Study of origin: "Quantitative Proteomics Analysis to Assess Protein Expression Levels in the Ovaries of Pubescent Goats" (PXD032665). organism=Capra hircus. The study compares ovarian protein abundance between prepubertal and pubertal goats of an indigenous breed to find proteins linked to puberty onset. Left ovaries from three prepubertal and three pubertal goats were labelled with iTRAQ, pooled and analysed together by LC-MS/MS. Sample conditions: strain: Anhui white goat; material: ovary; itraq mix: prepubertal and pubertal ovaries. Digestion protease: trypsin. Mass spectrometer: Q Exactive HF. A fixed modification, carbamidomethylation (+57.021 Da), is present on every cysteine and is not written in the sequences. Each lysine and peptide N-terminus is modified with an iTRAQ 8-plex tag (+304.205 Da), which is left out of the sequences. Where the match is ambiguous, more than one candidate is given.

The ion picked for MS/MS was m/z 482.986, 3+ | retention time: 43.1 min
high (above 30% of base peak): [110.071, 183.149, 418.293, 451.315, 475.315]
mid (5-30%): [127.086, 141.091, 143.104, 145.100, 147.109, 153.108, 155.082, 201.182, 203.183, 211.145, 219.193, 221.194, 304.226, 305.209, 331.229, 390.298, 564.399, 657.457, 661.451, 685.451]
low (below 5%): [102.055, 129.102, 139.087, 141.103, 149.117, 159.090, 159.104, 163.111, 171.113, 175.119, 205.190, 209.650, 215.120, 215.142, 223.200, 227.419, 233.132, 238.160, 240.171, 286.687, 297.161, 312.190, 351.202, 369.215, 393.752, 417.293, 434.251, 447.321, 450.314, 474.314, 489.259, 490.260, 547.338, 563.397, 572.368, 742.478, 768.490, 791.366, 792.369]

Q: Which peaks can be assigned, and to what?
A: internal-GP-CO (127.09); internal-GP (155.08); internal-PI-CO (183.15); internal-PI (211.15); cleaved tag (305.21); internal-PIT (312.19); y3++ (331.23); a1+ (390.30); b1+ (418.29); a2+ (447.32); y1+ (451.32); b2+ (475.32); y2+ (564.40); b3+ (572.37); a4+ (657.46); y3+ (661.45); b4+ (685.45); b5-H2O+ (768.49)

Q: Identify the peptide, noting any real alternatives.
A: IGPITPLK, 99%

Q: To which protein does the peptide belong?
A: Sodium-dependent serotonin transporter (A0A8C2SLG3), residues 108 to 115; number of other genes with the same peptide: 1.

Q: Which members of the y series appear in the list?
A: y1, y2 and y3.

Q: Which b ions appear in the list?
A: b1, b2, b3 and b4.

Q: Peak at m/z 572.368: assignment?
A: What appears at m/z 572.368 is b3+, namely the first 3 residues (IGP), charge 1+.